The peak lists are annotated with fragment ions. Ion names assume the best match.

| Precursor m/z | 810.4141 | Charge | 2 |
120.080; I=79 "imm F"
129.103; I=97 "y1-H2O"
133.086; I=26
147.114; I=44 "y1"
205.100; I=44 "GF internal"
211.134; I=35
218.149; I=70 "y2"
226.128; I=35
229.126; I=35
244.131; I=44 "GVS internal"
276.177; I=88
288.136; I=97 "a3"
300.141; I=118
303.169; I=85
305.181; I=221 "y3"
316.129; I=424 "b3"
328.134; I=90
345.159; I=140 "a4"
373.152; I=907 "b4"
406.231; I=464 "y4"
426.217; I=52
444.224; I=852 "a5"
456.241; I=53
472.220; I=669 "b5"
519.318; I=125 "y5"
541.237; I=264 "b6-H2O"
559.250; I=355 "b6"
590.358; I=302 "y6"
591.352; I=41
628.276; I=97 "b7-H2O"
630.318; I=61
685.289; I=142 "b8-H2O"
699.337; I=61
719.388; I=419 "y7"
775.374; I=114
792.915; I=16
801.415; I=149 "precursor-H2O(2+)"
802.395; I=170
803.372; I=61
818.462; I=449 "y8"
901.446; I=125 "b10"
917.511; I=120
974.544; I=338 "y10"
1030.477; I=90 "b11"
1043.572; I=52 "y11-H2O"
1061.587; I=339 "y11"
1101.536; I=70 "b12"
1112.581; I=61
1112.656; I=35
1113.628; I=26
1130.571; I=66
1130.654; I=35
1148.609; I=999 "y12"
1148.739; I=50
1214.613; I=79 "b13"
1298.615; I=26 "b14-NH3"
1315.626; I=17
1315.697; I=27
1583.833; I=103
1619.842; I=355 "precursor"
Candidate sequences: {"[Gln->pyro-Glu]-QGFGVSSGVVEAITSAK": "99%"}
Modified residues: cyclisation to pyroglutamate on the N-terminus
Monoisotopic mass: 1618.8203 Da
Precursor error: -4.1 ppm
Observed mass: 1618.814 Da

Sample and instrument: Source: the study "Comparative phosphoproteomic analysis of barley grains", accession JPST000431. The sample was digested using trypsin. Which instrument? TripleTOF 5600.